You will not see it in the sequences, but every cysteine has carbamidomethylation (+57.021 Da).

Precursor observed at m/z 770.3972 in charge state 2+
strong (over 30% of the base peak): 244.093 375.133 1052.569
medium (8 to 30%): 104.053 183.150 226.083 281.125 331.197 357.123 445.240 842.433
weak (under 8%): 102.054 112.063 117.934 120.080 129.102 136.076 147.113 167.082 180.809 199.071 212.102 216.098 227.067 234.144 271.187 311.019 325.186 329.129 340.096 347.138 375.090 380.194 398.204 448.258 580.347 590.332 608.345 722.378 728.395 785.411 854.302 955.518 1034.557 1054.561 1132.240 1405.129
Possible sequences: {"ENMIPIGGPSVNPSK": "firm, 99%"}
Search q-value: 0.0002; Neutral mass: 1538.780 Da; Stretches of unproven order: E1-N2, P9-V11
Peak annotations: 244.09 = b2 | 1052.57 = y11 | 375.13 = b3 | 842.43 = y9 | 226.08 = b2-H2O | 357.12 = b3-H2O | 104.05 = immonium M | 331.20 = y3 | 445.24 = y4 | 102.05 = a1 | 398.20 = internal PSVN | 216.10 = a2 | 785.41 = y8 | 728.40 = y7 | 1034.56 = y11-H2O | 234.14 = y2 | 955.52 = y10 | 129.10 = y1-H2O | 325.19 = internal PIGG | 347.14 = a3 | 227.07 = b2-NH3 | 147.11 = y1 | 212.10 = internal NP

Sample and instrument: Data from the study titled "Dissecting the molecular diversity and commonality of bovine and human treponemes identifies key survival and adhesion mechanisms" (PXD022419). Recorded for this sample: organism: Treponema pedis; material: cell pellet. The digesting enzyme was trypsin. The measurements were made on Q Exactive.